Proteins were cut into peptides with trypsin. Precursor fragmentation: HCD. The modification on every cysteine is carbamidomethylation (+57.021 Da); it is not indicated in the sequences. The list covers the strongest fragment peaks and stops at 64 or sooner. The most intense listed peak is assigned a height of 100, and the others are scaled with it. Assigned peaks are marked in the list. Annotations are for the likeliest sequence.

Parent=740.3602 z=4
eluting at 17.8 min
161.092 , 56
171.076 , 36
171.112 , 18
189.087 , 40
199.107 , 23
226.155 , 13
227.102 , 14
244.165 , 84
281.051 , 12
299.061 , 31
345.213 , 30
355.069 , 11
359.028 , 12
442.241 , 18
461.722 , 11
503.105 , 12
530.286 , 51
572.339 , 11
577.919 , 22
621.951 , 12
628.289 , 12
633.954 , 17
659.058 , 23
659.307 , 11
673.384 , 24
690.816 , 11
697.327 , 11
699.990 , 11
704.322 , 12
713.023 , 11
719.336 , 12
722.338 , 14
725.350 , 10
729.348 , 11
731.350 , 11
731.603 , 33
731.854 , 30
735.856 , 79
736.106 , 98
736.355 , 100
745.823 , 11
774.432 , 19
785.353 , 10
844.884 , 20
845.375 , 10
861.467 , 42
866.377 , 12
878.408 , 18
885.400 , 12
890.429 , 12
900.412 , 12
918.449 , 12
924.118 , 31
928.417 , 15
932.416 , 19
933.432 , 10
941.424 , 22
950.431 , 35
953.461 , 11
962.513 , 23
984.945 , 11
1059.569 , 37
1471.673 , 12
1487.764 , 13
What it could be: no reliable match